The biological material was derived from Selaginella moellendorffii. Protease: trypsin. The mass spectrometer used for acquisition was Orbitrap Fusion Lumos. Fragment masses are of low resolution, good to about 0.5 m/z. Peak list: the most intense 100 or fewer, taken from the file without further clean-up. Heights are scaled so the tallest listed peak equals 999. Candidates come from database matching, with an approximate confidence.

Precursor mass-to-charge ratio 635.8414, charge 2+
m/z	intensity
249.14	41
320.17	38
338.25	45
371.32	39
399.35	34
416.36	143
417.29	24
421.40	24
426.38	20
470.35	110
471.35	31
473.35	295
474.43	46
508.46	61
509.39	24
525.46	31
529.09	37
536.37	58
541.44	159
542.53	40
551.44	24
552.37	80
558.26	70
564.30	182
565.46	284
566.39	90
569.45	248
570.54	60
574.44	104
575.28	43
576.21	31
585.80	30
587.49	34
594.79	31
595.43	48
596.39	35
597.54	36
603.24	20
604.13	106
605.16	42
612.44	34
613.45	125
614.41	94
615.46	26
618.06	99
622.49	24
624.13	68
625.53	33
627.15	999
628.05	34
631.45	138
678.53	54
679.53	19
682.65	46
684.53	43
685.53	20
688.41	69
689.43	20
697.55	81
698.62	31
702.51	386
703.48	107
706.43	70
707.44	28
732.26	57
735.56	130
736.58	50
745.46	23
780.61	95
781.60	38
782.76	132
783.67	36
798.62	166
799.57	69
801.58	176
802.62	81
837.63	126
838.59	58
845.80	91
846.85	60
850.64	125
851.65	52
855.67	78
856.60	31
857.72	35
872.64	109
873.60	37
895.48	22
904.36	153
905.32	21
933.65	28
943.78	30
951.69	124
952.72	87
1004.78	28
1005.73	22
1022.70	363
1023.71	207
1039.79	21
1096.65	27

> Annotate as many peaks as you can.
a4 371.32; y4 416.36; y4 13C 417.29; b5 470.35; b5 13C 471.35; y5 473.35; y5 13C 474.43; a6 541.44; b6-H2O 551.44; b6 569.45; b6 13C 570.54; y6 574.44; y6 13C 575.28; y7-H2O 613.45; b7-H2O 622.49; precursor-H2O^2+ 627.15; y7 631.45; b8-H2O 679.53; y8-H2O 684.53; b8 697.55; b8 13C 698.62; y8 702.51; y8 13C 703.48; b9-H2O 780.61; b9-H2O 13C 781.60; b9 798.62; b9 13C 799.57; y9 801.58; y9 13C 802.62; b10-H2O 837.63; b10-H2O 13C 838.59; b10 855.67; b10 13C 856.60; y10 872.64; y10 13C 873.60; b13 1096.65

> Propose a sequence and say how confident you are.
VDLAAVAGTGPSGR, 99%